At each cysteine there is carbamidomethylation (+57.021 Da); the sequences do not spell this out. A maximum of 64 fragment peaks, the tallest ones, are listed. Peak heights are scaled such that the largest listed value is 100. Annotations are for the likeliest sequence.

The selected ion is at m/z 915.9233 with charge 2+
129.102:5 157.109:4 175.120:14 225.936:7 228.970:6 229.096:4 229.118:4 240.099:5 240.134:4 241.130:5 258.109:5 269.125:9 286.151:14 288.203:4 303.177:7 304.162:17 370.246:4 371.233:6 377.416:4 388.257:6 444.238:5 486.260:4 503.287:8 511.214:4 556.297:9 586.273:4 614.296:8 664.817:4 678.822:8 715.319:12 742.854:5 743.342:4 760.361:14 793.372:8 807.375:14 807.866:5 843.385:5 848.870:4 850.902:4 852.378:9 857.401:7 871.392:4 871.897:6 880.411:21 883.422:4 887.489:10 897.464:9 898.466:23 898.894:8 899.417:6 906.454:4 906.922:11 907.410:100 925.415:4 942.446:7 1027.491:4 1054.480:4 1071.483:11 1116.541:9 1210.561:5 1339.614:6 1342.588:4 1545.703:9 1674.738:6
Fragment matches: [(760.361, "y7"), (1116.541, "y10 +QVE"), (1545.703, "y13 +WNE"), (1674.738, "y14 +E"), (286.151, "b2 +RE"), (586.273, "b4 +WN"), (715.319, "b5 +E"), (843.385, "b6 +Q"), (942.446, "b7 +V"), (1071.483, "b8 +E"), (614.296, "b9²⁺ +R"), (678.822, "b10²⁺ +E"), (742.854, "b11²⁺ +Q"), (807.375, "b12²⁺ +E"), (871.392, "b14²⁺ +GA"), (743.342, "y7-NH3"), (1342.588, "y12-NH3"), (269.125, "b2-NH3"), (925.415, "b7-NH3"), (1210.561, "b9-NH3"), (1339.614, "b10-NH3"), (444.238, "a3"), (906.922, "prec-H2O²⁺"), (907.410, "prec-NH3²⁺"), (229.118, "int. VE"), (240.099, "int. EQ-H2O"), (258.109, "int. EQ"), (871.897, "b14²⁺+i")]
ID: REWNEQVEREQEGAA 99%
PTMs: none
Monoisotopic mass: 1829.8293 Da
Share of listed intensity explained: 54%
Cleavages seen: 12 of 14
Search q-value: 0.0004

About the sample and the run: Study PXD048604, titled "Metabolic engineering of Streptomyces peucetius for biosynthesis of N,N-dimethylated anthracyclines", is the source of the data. Organism: Streptomyces peucetius subsp. caesius. Digestion: trypsin. Peptides were fragmented with HCD and the spectra were recorded on Q Exactive HF.